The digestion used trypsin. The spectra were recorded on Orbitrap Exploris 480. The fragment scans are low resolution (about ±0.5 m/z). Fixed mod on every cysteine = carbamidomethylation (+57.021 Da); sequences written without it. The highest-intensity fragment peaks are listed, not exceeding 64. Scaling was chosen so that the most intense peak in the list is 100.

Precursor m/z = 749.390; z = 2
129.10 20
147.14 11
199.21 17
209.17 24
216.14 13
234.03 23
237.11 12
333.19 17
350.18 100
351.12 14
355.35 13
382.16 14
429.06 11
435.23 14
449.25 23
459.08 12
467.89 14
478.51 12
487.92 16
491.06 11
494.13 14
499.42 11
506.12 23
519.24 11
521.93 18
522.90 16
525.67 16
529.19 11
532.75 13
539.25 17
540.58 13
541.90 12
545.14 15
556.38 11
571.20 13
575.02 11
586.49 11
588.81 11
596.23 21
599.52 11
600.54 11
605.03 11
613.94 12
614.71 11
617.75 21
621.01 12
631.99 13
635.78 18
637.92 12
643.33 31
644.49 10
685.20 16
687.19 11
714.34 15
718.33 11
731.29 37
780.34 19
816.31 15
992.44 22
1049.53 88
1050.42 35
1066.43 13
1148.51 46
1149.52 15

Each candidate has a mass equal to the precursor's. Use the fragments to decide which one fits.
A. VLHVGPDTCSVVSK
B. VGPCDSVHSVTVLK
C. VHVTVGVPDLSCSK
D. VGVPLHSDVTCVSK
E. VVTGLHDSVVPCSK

Which one? A, VLHVGPDTCSVVSK. b and y ion matches: 16 for A, 2 for B, 3 for C, 3 for D and 6 for E.

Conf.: high, 99%
Ions assigned:
ion	m/z
b3	350.18
y10	1049.53
y11	1148.51
y10+i	1050.42
y12^2	643.33
b4	449.25
b5	506.12
y2	234.03
y9	992.44
y1-H2O	129.10
y7	780.34
y3	333.19
y11+i	1149.52
b3+i	351.12
y2-H2O	216.14
b10	1066.43
y1	147.14
b7	718.33
y5	519.24